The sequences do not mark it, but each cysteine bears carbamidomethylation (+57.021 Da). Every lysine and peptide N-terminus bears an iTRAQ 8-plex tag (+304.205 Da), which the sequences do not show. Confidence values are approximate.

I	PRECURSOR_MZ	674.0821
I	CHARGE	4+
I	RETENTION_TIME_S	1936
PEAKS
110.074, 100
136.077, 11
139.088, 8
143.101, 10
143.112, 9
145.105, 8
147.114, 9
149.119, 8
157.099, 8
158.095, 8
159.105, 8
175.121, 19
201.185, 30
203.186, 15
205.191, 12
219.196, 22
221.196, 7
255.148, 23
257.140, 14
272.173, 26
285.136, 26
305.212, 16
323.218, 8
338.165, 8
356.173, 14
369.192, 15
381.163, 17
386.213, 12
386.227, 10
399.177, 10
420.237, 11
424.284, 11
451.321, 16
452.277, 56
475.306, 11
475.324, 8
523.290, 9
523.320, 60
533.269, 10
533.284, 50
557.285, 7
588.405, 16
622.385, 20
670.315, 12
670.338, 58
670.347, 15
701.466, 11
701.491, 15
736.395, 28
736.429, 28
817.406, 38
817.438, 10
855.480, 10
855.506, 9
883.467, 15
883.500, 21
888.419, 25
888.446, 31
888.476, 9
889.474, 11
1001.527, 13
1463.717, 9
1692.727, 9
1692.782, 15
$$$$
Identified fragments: [(110.074, "imm(H)"), (523.320, "b(2)"), (670.338, "y(5)"), (452.277, "b(1)"), (533.284, "y(4)"), (817.406, "y(6)"), (888.446, "y(7)"), (736.429, "b(4)"), (272.173, "y(2)"), (285.136, "internal FH"), (255.148, "y(2)-NH3"), (883.500, "b(5)"), (622.385, "b(3)"), (175.121, "y(1)"), (305.212, "tag ion"), (1692.782, "b(13)"), (369.192, "y(3)-NH3"), (356.173, "internal AFH"), (257.140, "internal FH-CO"), (1001.527, "y(8)"), (386.213, "y(3)"), (424.284, "a(1)"), (399.177, "internal NFH"), (855.506, "a(5)"), (1463.717, "b(11)"), (158.095, "y(1)-NH3")]
Peptide: FAVNFHSGPSDNDIAFHFNPR (0.99)
Elemental formula: C116[13C]7H173N34[15N]O34; Bonds covered: 14 of 20; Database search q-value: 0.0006; Observed mass: 2692.299 Da; Residues the ladder does not order: H6-D11, N12-D13

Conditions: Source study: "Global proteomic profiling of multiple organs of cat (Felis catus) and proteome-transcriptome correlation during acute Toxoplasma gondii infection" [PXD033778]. Sample from Felis catus. Cats were orally infected with Toxoplasma gondii PRU cysts or given PBS, and six organs were harvested on day 7 post-infection. iTRAQ 8-plex proteomics compared infected and control cats in each organ. Sample details: time: 7 days post-infection. Protease: trypsin. Instrument | TripleTOF 5600.